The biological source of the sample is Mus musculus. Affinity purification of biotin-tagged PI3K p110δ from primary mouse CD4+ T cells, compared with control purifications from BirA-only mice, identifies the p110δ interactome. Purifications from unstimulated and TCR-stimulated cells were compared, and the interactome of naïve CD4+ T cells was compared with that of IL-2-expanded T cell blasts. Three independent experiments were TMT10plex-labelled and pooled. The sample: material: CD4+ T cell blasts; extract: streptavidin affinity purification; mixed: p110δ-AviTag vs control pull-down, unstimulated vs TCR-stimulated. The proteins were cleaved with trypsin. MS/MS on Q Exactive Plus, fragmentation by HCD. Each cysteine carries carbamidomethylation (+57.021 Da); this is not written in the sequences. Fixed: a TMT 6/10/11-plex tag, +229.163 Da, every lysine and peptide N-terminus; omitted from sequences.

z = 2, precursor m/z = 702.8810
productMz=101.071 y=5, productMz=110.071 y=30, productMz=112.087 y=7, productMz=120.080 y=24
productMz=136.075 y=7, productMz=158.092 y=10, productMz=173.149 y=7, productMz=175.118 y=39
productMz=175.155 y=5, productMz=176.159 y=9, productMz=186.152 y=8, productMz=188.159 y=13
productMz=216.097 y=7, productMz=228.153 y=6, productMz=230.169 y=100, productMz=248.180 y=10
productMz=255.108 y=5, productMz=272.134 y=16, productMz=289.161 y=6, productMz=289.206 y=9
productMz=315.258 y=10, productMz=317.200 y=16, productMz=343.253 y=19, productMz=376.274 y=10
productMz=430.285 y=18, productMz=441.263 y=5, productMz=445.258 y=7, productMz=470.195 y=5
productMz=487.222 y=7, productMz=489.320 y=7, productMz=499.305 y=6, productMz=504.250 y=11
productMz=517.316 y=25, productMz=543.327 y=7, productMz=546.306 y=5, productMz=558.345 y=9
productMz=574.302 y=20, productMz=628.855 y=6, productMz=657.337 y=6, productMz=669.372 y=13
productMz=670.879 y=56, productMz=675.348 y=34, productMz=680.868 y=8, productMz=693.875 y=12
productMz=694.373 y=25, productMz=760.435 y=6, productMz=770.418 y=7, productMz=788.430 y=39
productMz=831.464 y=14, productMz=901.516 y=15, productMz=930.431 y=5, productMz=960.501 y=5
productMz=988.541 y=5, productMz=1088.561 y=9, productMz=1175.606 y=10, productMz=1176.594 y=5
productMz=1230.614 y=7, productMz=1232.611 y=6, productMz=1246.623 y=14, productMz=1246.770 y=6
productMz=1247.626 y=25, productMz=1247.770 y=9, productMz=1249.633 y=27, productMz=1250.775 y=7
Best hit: SQETLISQNR (99%)
PTMs: only the fixed ones
Theoretical neutral mass: 1403.7571 Da
Mass error: -6.9 ppm
Intensity explained: 49%
Cleavages seen: 9 of 9
Measured neutral mass: 1403.747 Da
Labelled peaks: {"cleaved tag": 230.169, "b(5)": 788.430, "y(1)": 175.118, "b(4)": 675.348, "parent-NH3^2": 694.373, "b(3)": 574.302, "b(1)": 317.200, "y(2)-NH3": 272.134, "b(6)": 901.516, "y(7)": 831.464, "parent-H2O^2": 693.875, "y(4)": 504.250, "y(1)-NH3": 158.092, "y(9)": 1088.561, "a(1)": 289.206, "b(2)": 445.258, "y(4)-NH3": 487.222, "b(5)-H2O": 770.418, "immonium R-NH3": 112.087, "a(5)": 760.435, "b(4)-H2O": 657.337, "y(2)": 289.161, "b(7)": 988.541, "a(3)": 546.306, "y(8)": 960.501, "immonium Q": 101.071}